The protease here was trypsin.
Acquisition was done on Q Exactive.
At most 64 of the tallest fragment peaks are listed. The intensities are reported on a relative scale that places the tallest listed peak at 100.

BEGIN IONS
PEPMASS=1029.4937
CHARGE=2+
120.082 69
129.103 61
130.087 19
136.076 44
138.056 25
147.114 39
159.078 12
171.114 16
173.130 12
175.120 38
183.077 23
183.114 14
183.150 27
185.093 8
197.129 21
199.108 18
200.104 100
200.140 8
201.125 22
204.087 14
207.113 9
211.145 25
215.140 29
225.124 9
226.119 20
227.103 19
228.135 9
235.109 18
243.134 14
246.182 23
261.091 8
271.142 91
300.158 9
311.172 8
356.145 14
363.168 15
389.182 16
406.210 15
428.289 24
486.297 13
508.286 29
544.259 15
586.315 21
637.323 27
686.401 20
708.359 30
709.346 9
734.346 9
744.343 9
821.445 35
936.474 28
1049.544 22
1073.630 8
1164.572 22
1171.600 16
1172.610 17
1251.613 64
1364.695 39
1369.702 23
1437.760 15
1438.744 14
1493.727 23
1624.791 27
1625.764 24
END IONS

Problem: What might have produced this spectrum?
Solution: AQAYMELSDLDLAEFDVK
How sure: 99%
Close rivals: none in contention

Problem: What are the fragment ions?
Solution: 120.082 [imm. F] | 129.103 [y1-H2O] | 130.087 [y1-NH3] | 136.076 [imm. Y] | 147.114 [y1] | 173.130 [internal LS-CO] | 183.077 [b2-NH3] | 183.114 [internal LS-H2O] | 200.104 [b2] | 201.125 [internal LS] | 207.113 [internal AY-CO] | 215.140 [internal EL-CO] | 225.124 [internal EL-H2O] | 235.109 [internal AY] | 243.134 [internal EL] | 246.182 [y2] | 261.091 [internal ME] | 271.142 [b3] | 300.158 [internal DLA] | 363.168 [internal QAY] | 508.286 [y4] | 637.323 [y5] | 708.359 [y6] | 821.445 [y7] | 936.474 [y8] | 1049.544 [y9] | 1164.572 [y10] | 1251.613 [y11] | 1364.695 [y12] | 1493.727 [y13] | 1624.791 [y14]

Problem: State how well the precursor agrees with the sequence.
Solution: The m/z should be 1029.4904 in theory, so the error is +3.2 ppm.

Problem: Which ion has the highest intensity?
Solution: The peak at m/z 200.104 belongs to b2, i.e. the first 2 residues (AQ), charge 1+.